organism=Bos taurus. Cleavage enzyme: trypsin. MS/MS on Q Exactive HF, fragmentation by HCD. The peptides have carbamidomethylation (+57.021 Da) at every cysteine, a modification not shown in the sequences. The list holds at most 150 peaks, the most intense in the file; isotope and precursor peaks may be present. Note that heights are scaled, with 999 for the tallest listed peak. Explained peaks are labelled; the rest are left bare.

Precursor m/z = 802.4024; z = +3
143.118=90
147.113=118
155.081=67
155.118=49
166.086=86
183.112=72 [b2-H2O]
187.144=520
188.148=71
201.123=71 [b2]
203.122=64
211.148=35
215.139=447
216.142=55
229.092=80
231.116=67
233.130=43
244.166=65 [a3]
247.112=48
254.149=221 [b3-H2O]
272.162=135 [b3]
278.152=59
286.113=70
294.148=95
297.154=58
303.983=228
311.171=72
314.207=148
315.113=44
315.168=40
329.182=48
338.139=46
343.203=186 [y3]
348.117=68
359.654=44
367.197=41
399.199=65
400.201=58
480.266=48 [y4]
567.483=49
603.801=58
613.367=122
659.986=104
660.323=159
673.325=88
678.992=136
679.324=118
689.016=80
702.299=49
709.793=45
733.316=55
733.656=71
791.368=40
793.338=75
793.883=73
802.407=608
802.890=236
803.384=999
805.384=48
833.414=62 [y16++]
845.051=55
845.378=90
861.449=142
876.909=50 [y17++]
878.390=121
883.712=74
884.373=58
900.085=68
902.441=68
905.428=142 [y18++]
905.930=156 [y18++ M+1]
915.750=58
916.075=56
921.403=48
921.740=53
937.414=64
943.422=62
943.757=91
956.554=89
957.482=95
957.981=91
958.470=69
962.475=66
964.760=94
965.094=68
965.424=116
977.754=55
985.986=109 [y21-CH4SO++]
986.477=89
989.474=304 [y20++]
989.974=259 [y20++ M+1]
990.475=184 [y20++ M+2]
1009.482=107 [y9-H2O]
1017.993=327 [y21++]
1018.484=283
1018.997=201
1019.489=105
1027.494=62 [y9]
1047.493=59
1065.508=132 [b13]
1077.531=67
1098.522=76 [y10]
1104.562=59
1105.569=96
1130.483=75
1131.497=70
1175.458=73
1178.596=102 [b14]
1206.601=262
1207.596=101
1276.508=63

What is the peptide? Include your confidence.
LSAVGPAGSGGPNLEALDM(ox)TAHPAR (prob. 99%)

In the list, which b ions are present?
b2, b3, b13 and b14.

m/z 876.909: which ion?
The peak at m/z 876.909 is y17++: the last 17 residues (SGGPNLEALDMTAHPAR), charge 2+.